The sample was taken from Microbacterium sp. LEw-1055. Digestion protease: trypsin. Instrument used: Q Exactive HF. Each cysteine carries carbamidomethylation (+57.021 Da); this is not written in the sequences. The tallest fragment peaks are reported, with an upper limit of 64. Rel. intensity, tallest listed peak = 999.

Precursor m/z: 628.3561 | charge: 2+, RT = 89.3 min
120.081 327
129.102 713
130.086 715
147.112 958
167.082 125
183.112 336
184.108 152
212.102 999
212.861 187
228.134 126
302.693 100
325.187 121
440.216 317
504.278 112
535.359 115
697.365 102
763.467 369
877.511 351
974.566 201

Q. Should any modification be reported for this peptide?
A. Yes, it carries cyclisation to pyroglutamate on the N-terminus.

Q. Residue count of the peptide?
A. The peptide has 11 residues.

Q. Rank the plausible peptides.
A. [-17.0265]-QVAPNLDKFLK
ID confidence: almost certain
Other contenders: none found

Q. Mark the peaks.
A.
- PN internal, 212.102
- y1, 147.112
- y1-NH3, 130.086
- y1-H2O, 129.102
- y6, 763.467
- y7, 877.511
- a2, 183.112
- immonium F, 120.081
- PNLD internal, 440.216
- y8, 974.566
- PN-CO internal, 184.108
- NL internal, 228.134
- PNL internal, 325.187
- y4, 535.359
- LDKF internal, 504.278

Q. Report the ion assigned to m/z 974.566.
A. Assignment for m/z 974.566: y8, i.e. the last 8 residues (PNLDKFLK), charge 1+.

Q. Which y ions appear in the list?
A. y1, y4, y6, y7 and y8.

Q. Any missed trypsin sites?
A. The enzyme failed to cut after K8, giving a count of 1.